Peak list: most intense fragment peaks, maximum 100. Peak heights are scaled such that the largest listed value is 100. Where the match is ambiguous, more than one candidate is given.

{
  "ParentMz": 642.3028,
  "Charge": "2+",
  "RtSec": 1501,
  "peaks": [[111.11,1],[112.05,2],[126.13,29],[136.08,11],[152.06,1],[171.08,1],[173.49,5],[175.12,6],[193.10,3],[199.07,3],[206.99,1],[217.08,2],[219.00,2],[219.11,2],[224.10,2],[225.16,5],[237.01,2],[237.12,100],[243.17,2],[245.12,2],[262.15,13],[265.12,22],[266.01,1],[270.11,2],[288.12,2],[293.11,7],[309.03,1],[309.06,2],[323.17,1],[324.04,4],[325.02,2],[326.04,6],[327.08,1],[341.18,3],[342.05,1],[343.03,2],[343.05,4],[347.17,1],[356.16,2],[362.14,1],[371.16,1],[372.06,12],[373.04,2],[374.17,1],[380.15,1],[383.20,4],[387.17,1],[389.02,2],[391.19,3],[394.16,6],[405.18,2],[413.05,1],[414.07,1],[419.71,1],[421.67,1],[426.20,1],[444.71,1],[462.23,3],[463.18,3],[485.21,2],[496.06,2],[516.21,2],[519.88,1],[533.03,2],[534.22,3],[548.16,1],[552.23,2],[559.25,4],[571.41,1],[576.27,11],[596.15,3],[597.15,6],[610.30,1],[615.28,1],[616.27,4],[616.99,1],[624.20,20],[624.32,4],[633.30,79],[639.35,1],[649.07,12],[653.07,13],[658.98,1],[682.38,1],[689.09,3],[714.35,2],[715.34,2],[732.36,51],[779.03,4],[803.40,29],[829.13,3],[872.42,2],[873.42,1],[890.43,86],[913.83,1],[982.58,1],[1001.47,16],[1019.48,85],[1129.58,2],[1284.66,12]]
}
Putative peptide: TYESAVGNAESR [99%]
PTMs: none
Calculated monoisotopic mass: 1282.5790 Da
Intensity explained: 71%
Backbone bonds with an ion: 10 of 11
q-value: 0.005
Protein: Streptavidin (P22629)
Species: Streptomyces avidinii
Order not shown by the fragments: T1-Y2
Fragment ions: a2 at 237.12, y9 at 890.43, y10 at 1019.48, y6 at 633.30, y7 at 732.36, y8 at 803.40, b2 at 265.12, y10-H2O at 1001.47, y2 at 262.15, imm. Y at 136.08, y5 at 576.27, int(YE) at 293.11, y1 at 175.12, b3 at 394.16, y6-NH3 at 616.27, y5-NH3 at 559.25, y4 at 462.23, b4-H2O at 463.18, y3 at 391.19, b5-H2O at 534.22, int(ES-H2O) at 199.07, y2-NH3 at 245.12, int(ESA) at 288.12, int(ESA-H2O) at 270.11, y7-H2O at 714.35, y9-H2O at 872.42, y7-NH3 at 715.34, b5 at 552.23, int(ES) at 217.08, y6-H2O at 615.28, int(YES-H2O) at 362.14, y3-NH3 at 374.17, int(YES) at 380.15

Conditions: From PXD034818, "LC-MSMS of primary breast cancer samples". The sample material stems from Homo sapiens. Recorded for this sample: material: primary breast tumour tissue; clinical group: breast cancer; treatment: none (no chemotherapy before resection); extract: MHC class I-associated peptides. The samples were not digested with a protease. Acquired on Orbitrap Fusion.